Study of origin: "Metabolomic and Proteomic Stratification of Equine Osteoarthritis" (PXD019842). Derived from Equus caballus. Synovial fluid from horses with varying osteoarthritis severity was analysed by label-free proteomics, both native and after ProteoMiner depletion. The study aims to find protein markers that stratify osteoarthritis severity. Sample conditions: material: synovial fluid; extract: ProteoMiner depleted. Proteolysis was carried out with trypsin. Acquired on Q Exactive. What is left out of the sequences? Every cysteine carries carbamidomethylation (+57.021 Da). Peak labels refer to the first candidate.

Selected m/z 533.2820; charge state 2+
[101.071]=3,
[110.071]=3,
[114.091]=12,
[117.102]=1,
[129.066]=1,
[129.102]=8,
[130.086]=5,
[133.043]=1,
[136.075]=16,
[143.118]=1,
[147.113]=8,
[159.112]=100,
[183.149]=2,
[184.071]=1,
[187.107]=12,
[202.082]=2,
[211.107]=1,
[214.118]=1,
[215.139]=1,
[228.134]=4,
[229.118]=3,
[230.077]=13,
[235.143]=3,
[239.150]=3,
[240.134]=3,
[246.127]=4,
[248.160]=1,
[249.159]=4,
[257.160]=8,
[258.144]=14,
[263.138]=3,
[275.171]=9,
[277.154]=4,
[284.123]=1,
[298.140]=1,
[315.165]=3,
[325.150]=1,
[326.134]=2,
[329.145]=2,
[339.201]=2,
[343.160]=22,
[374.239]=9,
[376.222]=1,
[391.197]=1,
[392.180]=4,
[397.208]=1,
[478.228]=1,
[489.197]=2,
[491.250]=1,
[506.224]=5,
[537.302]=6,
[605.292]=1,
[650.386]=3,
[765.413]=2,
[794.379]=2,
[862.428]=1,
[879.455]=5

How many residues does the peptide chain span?
A total of 9 residues.

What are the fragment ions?
147.11 → y1 +K
275.17 → y2 +Q
374.24 → y3 +V
537.30 → y4 +Y
650.39 → y5 +L
765.41 → y6 +D
879.46 → y7 +N
187.11 → b2 +SV
129.10 → y1-H2O
130.09 → y1-NH3
257.16 → y2-H2O
258.14 → y2-NH3
862.43 → y7-NH3
284.12 → b3-NH3
159.11 → a2
202.08 → ND-CO internal
214.12 → VN internal
228.13 → VQ internal
229.12 → DL internal
230.08 → ND internal
235.14 → YV-CO internal
249.16 → LY-CO internal
263.14 → YV internal
277.15 → LY internal
329.15 → VND internal
343.16 → NDL internal
376.22 → LYV internal
391.20 → YVQ internal
392.18 → DLY internal
491.25 → DLYV internal
506.22 → NDLY internal
101.07 → Imm-Q
136.08 → Imm-Y

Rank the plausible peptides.
SVNDLYVQK - 99%

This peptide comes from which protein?
Serpin family D member 1 (SERPIND1, F7BM31), residues 217 to 225.